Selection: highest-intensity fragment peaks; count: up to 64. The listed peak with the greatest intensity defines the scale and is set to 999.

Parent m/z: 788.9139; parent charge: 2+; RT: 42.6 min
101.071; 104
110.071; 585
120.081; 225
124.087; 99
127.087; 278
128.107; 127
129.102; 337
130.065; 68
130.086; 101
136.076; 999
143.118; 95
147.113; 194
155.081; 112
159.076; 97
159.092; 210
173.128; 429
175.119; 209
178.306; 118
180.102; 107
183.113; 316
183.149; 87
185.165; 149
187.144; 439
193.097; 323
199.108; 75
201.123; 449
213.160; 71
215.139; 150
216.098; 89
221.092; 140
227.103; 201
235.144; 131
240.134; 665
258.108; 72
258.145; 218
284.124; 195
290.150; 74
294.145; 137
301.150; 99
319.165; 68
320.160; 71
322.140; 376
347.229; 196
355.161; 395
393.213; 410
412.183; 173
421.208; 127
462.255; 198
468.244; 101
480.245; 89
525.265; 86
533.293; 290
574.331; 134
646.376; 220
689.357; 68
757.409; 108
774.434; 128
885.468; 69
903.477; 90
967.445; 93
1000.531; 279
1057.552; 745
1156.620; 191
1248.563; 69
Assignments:
- 101.07: Imm-Q
- 127.09: internal-GP-CO
- 129.10: y1-H2O
- 130.09: y1-NH3
- 136.08: Imm-Y
- 147.11: y1
- 155.08: internal-GP
- 159.08: internal-TG
- 173.13: a2
- 183.11: b2-H2O
- 193.10: internal-GY-CO
- 199.11: internal-PE-CO
- 201.12: b2
- 221.09: internal-GY
- 227.10: internal-PE
- 240.13: b3-H2O
- 258.11: internal-EQ
- 258.15: b3
- 284.12: internal-GPE
- 320.16: internal-GYV
- 322.14: internal-TGY
- 347.23: y3
- 355.16: internal-PEQ
- 393.21: a4
- 412.18: internal-GPEQ
- 421.21: b4
- 462.26: y4
- 468.24: internal-PEQL
- 533.29: y5
- 646.38: y6
- 757.41: y7-NH3
- 774.43: y7
- 885.47: y8-H2O
- 903.48: y8
- 1000.53: y9
- 1057.55: y10
- 1156.62: y11
Assignment: VTGYVGPEQLADSLK, 0.99
Modifications: none
Calculated monoisotopic mass: 1575.8144 Da
Precursor neutral mass: 1575.813 Da
Stretches of unproven order: V1-T2, S13-L14

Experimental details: The sample under study is from Scylla paramamosain. The digestion used trypsin. Acquisition: HCD on Orbitrap Fusion Lumos.